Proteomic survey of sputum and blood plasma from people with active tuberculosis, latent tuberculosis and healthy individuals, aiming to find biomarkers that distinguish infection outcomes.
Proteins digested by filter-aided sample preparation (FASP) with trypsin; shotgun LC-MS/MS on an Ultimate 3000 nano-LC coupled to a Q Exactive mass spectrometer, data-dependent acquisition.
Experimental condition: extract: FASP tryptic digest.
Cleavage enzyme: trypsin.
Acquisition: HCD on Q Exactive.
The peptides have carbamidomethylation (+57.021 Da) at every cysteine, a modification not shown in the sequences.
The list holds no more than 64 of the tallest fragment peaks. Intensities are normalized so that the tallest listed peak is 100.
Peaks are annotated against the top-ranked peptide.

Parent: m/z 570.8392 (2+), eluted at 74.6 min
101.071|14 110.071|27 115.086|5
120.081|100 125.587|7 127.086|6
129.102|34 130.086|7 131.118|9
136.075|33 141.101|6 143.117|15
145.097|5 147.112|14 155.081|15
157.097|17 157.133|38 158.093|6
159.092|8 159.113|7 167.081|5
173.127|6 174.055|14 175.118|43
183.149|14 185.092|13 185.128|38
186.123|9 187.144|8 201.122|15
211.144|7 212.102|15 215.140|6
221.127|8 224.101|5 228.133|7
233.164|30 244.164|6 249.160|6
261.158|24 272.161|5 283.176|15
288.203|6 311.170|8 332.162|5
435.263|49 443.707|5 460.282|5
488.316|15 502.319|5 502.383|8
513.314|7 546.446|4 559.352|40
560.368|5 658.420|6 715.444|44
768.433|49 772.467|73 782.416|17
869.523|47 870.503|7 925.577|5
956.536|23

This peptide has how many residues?
Length: 12 residues.

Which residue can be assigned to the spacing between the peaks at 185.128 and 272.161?
The spacing of 87.033 matches serine (S), whose residue mass is 87.032.

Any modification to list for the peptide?
No reportable modification.

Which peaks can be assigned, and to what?
a2+ at 157.133, y1-NH3+ at 158.093, y1+ at 175.118, b2+ at 185.128, PGG internal at 212.102, GVA internal at 228.133, a3+ at 244.164, b3+ at 272.161, y2+ at 288.203, PGGV internal at 311.170, y9++ at 435.263, y4+ at 488.316, y5+ at 559.352, y6+ at 658.420, y7+ at 715.444, y8+ at 772.467, y9+ at 869.523, y10+ at 956.536

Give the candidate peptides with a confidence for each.
ALSPGGVASLLR, 99%

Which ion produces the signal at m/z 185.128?
m/z 185.128 is labelled b2+, which refers to the first 2 residues (AL), charge 1+.

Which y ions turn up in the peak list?
y1, y2, y4, y5, y6, y7, y8, y9 and y10.

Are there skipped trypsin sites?
No site was missed.

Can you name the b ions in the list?
b2 and b3.